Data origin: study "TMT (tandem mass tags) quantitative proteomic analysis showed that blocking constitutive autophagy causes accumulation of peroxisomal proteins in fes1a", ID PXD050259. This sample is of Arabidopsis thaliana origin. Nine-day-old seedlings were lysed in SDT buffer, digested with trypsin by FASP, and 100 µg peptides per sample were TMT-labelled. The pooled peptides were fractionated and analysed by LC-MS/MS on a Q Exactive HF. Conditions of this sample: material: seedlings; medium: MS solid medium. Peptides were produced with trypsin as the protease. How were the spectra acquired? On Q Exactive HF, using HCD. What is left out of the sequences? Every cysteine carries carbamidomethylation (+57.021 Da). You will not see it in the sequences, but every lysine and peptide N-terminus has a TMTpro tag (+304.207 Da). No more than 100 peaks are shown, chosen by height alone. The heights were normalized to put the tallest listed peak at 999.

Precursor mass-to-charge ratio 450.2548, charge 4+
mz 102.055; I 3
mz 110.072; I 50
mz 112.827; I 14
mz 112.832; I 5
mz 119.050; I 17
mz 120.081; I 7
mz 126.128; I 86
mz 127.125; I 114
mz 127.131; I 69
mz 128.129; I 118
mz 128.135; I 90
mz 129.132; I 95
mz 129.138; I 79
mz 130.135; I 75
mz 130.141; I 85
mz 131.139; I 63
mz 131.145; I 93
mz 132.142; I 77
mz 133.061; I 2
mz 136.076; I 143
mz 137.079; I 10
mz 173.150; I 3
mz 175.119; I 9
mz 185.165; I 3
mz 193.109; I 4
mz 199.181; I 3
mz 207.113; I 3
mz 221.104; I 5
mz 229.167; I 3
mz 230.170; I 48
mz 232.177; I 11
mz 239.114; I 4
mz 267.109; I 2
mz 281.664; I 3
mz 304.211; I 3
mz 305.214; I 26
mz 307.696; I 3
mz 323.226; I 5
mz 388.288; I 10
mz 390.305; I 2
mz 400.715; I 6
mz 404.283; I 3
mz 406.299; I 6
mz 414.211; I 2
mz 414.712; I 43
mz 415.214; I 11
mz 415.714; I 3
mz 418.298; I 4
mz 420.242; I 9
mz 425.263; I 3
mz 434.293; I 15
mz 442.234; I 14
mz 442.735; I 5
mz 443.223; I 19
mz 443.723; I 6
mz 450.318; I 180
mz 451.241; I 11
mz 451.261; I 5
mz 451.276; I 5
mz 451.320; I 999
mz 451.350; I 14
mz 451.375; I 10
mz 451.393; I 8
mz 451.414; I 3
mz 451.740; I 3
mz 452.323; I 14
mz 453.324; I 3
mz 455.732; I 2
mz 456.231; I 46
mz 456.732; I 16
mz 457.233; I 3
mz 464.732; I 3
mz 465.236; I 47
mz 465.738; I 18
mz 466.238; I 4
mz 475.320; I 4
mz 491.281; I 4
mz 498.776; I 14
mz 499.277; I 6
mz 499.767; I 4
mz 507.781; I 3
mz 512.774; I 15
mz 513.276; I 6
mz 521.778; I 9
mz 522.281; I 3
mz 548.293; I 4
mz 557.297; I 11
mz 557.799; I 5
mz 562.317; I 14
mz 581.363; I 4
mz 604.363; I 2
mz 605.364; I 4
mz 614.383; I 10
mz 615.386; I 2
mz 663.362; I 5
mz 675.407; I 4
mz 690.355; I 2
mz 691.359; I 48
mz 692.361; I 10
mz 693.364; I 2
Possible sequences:
#1 DAAEHTLAAYK | 99%
Formula: C68[13C]14H130N16[15N]4O24
Error: -0.9 ppm
Backbone bonds with an ion: 9 of 10
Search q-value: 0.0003
Precursor neutral mass: 1796.990 Da
Peak assignments: [(136.076, "imm Y"), (128.129, "tag reporter"), (127.125, "tag reporter"), (129.132, "tag reporter"), (131.145, "tag reporter"), (128.135, "tag reporter"), (126.128, "tag reporter"), (130.141, "tag reporter"), (129.138, "tag reporter"), (132.142, "tag reporter"), (130.135, "tag reporter"), (127.131, "tag reporter"), (131.139, "tag reporter"), (110.072, "imm H"), (691.359, "b4"), (465.236, "b6++"), (456.231, "b6-H2O++"), (414.712, "b5++"), (305.214, "intact tag"), (465.738, "b6++ iso1"), (456.732, "b6-H2O++ iso1"), (434.293, "y1-NH3"), (512.774, "b7-H2O++"), (562.317, "b3"), (557.297, "b8++"), (415.214, "b5++ iso1"), (692.361, "b4 iso1"), (614.383, "y2"), (137.079, "imm Y iso1"), (521.778, "b7++"), (420.242, "b1"), (513.276, "b7-H2O++ iso1"), (221.104, "int HT-H2O"), (663.362, "a4"), (557.799, "b8++ iso1"), (491.281, "b2"), (548.293, "b8-H2O++"), (239.114, "int HT"), (466.238, "b6++ iso2"), (457.233, "b6-H2O++ iso2"), (522.281, "b7++ iso1"), (102.055, "imm E"), (415.714, "b5++ iso2"), (307.696, "y2++"), (267.109, "int EH"), (693.364, "b4 iso2"), (615.386, "y2 iso1")]